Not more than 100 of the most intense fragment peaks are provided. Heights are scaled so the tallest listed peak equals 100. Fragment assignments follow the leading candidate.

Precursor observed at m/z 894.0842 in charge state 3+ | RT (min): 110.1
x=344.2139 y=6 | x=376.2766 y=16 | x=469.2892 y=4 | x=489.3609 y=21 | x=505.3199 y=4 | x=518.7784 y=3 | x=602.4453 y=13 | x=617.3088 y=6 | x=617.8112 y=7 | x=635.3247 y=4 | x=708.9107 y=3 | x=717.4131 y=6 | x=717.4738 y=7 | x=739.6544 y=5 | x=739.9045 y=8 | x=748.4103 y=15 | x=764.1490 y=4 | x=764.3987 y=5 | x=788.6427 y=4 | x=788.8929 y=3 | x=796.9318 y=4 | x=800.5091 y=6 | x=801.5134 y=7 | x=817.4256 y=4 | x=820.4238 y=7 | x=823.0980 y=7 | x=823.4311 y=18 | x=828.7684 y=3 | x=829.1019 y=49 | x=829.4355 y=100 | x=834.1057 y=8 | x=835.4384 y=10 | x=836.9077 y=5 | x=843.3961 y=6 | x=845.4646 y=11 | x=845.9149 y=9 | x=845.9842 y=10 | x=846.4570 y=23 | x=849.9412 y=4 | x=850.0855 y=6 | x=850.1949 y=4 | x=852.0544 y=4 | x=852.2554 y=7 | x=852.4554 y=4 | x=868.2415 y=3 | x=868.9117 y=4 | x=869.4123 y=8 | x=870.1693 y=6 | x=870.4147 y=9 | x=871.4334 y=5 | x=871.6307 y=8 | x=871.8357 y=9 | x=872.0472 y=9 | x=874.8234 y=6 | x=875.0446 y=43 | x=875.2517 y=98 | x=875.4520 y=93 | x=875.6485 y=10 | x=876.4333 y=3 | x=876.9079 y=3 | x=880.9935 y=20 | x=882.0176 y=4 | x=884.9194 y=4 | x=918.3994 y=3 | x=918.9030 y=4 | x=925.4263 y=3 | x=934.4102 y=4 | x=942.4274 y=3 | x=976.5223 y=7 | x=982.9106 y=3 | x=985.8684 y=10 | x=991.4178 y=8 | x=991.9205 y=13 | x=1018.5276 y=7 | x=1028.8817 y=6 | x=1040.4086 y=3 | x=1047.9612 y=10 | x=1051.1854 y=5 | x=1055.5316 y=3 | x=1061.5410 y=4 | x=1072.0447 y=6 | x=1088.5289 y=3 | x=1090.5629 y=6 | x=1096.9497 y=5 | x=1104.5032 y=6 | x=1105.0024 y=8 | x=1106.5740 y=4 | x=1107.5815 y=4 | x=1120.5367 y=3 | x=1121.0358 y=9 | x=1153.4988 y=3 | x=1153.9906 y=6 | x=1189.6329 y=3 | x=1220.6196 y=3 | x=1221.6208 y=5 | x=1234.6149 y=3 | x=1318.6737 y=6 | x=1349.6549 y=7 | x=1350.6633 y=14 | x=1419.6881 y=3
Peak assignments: 376.2766 is y1 +K[TMT6plex], 489.3609 is y2 +L, 602.4453 is y3 +I, 717.4738 is y4 +D, 344.2139 is b1 +[TMT6plex]-N, 717.4131 is b4 +PLY, 846.4570 is b5 +E, 1106.5740 is b7 +PY, 1220.6196 is b8 +N, 1349.6549 is b9 +E, 800.5091 is y5-H3PO4, 1018.5276 is y6-NH3, 469.2892 is y6-H3PO4 2+, 617.3088 is y8-H3PO4 2+, 868.9117 is y12-H3PO4 2+, 829.4355 is b5-NH3, 617.8112 is y8-H3PO4 2+ isotope, 869.4123 is y12-H3PO4 2+ isotope, 1107.5815 is b7 isotope
Putative peptide: [TMT6plex]-NPLYEPYNES[Phospho]EHT[Phospho]DILK[TMT6plex], probability 0.99
Elemental formula: C108[13C]8H178N24[15N]2O42P2; Calculated monoisotopic mass: 2679.2276 Da; Error: +1.2 ppm; Intensity explained: 25%; Bonds covered: 10 of 16; Source protein: Uncharacterized protein (PF3D7_1345400, A0A5K1K9F6); Protein's organism: Plasmodium falciparum; Observed mass: 2679.231 Da; Order not fixed by the main ion series: P2-Y4, P6-Y7, S10-T13

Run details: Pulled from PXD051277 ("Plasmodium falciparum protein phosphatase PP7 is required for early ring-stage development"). The sample is from Plasmodium falciparum 3D7. Experimental condition: strain: 3D7 DiCre PP7-HA:loxP; material: schizonts (saponin-lysed parasite pellet); medium: RPMI 1640 with Albumax II in human erythrocytes; extract: SMOAC phosphopeptide enrichment, basic reversed-phase fractionation; tmt channels: vehicle (DMSO) vs rapamycin-induced PP7 disruption, 5 each; fraction: fraction 4. Proteins were proteolysed with trypsin. Mass spectrometer Orbitrap Eclipse, fragmentation CID.